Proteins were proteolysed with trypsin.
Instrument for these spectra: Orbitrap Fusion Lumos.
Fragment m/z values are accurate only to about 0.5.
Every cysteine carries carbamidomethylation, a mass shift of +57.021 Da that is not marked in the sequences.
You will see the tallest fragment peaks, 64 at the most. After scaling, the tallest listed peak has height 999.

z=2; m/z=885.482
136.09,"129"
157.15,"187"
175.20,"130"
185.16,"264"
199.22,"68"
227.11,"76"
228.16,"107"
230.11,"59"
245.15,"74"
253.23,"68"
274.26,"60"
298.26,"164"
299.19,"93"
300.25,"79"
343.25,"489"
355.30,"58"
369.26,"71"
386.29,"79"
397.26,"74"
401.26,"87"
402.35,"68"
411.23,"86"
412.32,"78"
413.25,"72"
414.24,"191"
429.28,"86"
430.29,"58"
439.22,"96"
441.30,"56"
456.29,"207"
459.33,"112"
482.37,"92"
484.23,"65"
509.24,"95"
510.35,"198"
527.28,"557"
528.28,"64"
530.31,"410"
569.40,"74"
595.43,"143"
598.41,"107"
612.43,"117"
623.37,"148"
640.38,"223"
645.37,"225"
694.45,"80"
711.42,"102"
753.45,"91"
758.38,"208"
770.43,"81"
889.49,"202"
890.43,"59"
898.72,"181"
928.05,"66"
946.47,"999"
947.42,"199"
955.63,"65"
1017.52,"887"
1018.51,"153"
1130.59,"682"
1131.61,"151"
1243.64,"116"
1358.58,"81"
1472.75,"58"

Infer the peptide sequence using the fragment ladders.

The precursor ion (m/z 885.482, charge 2+) has a neutral mass of 1768.949 Da.

y series, C-terminal residue first, counted from water plus a proton (19.018):
y1 175.20: +156.18 = R
y2 274.26: +99.06 = V
y4 459.33: +185.07 = maybe A + N, or G + K/Q; order not shown
y5 530.31: +70.98 = A
y6 645.37: +115.06 = D
y7 758.38: +113.01 = L/I
y8 889.49: +131.11 = M
y9 946.47: +56.98 = G
y10 1017.52: +71.05 = A
y11 1130.59: +113.07 = L/I
y12 1243.64: +113.05 = L/I
y13 1358.58: +114.94 = D
y14 1472.75: +114.17 = N
What is left from the last y ion to MH+: 297.21 = maybe C(+57.02) + H; order not shown

b-ion ladder, read starting at the N-terminus, from a single proton (1.007):
b2 185.16: +184.15 = maybe A + L/I, or P + S; order not shown
b3 298.26: +113.10 = L/I
b5 527.28: +229.02 = maybe D + N, or K/Q + T; order not shown
b6 640.38: +113.10 = L/I
b7 753.45: +113.07 = L/I

That gives [184.15]LNDLLAGMLDA[185.07]VR; these steps do not settle the rest. L stands for leucine or isoleucine, which have the same mass.

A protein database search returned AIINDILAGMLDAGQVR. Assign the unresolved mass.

184.15 = AI (calculated 184.121)
185.07 = GQ (calculated 185.080)
Calculated mass 1768.951 Da; observed 1768.949 Da.

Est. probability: 99%
Peak labels: y1 at 175.20; y2 at 274.26; y4 at 459.33; y5 at 530.31; y6 at 645.37; y7 at 758.38; y8 at 889.49; y9 at 946.47; y10 at 1017.52; y11 at 1130.59; y12 at 1243.64; y13 at 1358.58; y14 at 1472.75; b2 at 185.16; b3 at 298.26; b5 at 527.28; b6 at 640.38; b7 at 753.45; y4-H2O at 441.30; b5-H2O at 509.24; b5-NH3 at 510.35; b6-NH3 at 623.37; a6 at 612.43; a2 or y1-H2O at 157.15; b5 isotope at 528.28; y8 isotope at 890.43; y9 isotope at 947.42; y10 isotope at 1018.51; y11 isotope at 1131.61